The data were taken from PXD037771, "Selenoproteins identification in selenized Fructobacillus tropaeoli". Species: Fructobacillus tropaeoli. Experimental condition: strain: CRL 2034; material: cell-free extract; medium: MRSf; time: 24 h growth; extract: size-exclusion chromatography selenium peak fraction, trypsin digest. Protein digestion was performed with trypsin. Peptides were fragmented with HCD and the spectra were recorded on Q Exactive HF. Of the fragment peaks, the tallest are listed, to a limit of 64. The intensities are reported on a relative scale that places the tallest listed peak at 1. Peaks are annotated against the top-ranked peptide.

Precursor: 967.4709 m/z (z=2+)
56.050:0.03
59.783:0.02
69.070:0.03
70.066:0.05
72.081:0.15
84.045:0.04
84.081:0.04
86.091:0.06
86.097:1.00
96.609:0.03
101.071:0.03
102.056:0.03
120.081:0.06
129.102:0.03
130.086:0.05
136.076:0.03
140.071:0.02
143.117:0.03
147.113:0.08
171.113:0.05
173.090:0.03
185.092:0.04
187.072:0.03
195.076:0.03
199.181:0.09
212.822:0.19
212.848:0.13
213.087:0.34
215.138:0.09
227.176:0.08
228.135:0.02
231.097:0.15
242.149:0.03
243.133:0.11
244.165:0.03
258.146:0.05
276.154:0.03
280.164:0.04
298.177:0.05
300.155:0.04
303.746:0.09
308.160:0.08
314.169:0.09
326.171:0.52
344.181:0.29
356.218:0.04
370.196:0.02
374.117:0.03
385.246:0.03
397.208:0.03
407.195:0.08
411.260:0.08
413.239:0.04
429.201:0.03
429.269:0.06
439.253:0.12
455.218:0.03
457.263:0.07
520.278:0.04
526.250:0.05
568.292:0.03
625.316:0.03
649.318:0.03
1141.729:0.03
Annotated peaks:
  147.11 y1 +K
  276.15 y2 +E
  407.20 y3 +M
  520.28 y4 +L
  649.32 y5 +E
  231.10 b2 +ET
  344.18 b3 +L
  457.26 b4 +I
  129.10 y1-H2O
  130.09 y1-NH3
  258.15 y2-H2O
  213.09 b2-H2O
  326.17 b3-H2O
  439.25 b4-H2O
  568.29 b5-H2O
  102.06 a1
  429.27 a4
  143.12 internal AV-CO
  171.11 internal AV
  187.07 internal AD
  199.18 internal LI-CO
  215.14 internal TL
  227.18 internal LI
  242.15 internal AVA
  243.13 internal IE
  300.16 internal EAV
  314.17 internal IEA
  356.22 internal LIE
  374.12 internal DEE
  413.24 internal IEAV
  72.08 imm(V)
  84.05 imm(E-H2O)
  84.08 imm(K-NH3)
  86.10 imm(L/I)
Interpretation: ETLIEAVADVDEELMEK - almost certain, 99%
Mods: none
Calculated monoisotopic mass: 1932.9238 Da
Precursor mass error: +1.8 ppm
Intensity explained: 74%
Protein: Elongation factor G (fusA, A0A3F3HA15)
Order not fixed by the main ion series: E1-T2, E5-E12